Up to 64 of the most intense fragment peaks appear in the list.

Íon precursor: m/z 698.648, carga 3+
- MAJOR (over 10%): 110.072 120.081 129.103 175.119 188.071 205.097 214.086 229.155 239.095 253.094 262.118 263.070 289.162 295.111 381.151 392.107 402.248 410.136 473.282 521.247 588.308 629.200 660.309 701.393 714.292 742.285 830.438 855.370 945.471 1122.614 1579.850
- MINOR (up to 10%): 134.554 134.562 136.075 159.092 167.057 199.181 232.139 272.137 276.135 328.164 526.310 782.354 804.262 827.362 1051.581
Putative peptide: DHQPC[Trioxidation]IIFM[Oxidation]DEIDAIGGR, 90%
PTMs: trioxidation on C5 and oxidation on M9
Molecular formula: C87H136N24O32S2
Matched intensity: 72%
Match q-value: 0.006
From protein: 26S proteasome regulatory subunit 10B (PSMC6, P62333)
Position in protein: 224-241
Measured neutral mass: 2092.922 Da
Marked peaks: 110.072 immonium H, 120.081 immonium F, 175.119 y1, 232.139 y2, 253.094 b2, 263.070 int. M[Oxidation]D, 272.137 y3-NH3, 289.162 y3, 295.111 int. FM[Oxidation], 381.151 b3, 402.248 y4, 410.136 int. FM[Oxidation]D, 473.282 y5, 588.308 y6, 629.200 b5, 660.309 y17^3+, 701.393 y7, 714.292 a6, 742.285 b6, 830.438 y8, 855.370 b7, 945.471 y9

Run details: Species sampled: Homo sapiens. Recorded for this sample: strain: HCT116; material: cells; genotype: PSMD6-EGFP-3xFLAG knock-in (homozygous); treatment: formaldehyde cross-linking 0.2%; extract: anti-FLAG pull-down, FLAG peptide elution. Enzyme used for proteolysis: trypsin. Precursors were fragmented using HCD; instrument: Q Exactive.